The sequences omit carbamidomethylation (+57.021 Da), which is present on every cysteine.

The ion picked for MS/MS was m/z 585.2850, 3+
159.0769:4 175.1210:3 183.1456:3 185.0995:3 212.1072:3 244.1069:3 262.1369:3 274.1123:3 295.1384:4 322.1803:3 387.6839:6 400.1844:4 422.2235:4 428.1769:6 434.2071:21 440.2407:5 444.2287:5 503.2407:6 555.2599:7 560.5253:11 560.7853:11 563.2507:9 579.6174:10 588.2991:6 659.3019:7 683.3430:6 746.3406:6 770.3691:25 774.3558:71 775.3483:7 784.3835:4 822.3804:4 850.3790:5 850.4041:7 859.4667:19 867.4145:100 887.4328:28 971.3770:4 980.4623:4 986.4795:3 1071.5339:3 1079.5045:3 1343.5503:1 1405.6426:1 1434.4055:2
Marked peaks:
159.0769: a2
175.1210: y1
212.1072: y3-NH3++
387.6839: b7++
434.2071: y7++
440.2407: y3
444.2287: b8++
555.2599: y4
563.2507: b5
579.6174: prec-NH3+++
770.3691: y6
774.3558: b7
784.3835: y13++
850.3790: y7-NH3
867.4145: y7
887.4328: b8
1071.5339: b10
Shortlist: {"DAGRYPNLPSQDQHR": "99%"}
Formula: C73H112N26O25 | Explained intensity: 68% | Cleavages seen: 9 of 14 | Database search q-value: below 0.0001 | Order taken from the database: D1-A2, G3-Y5, P6-N7, Q13-H14

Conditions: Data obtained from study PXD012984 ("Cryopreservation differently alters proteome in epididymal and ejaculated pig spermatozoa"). This sample is of Sus scrofa domesticus origin. Sample conditions: material: spermatozoa. The enzyme used for digestion was trypsin. Acquisition instrument: TripleTOF 5600.